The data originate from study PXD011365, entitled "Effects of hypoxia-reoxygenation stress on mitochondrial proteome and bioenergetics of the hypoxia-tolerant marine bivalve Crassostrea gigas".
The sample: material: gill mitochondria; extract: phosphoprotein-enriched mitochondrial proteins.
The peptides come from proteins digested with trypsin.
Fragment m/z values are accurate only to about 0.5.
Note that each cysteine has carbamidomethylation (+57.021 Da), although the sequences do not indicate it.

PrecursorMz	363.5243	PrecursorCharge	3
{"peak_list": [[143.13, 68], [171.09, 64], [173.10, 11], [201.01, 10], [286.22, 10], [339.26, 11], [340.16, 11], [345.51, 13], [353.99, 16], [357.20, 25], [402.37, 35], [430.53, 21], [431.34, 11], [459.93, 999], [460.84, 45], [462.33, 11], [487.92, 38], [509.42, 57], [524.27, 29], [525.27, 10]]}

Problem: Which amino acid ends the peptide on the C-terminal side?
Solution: Arginine, R.

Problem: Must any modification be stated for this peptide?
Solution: No modifications to list.

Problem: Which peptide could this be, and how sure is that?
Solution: AVDLEKEER
P(correct): 0.95

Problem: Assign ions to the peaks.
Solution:
143.13 a2
171.09 b2
402.37 y6++
459.93 y7++
509.42 y8++

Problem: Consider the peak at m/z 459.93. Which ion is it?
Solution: m/z: 459.93 | Ion: y7++ | Description: the last 7 residues (DLEKEER), charge 2+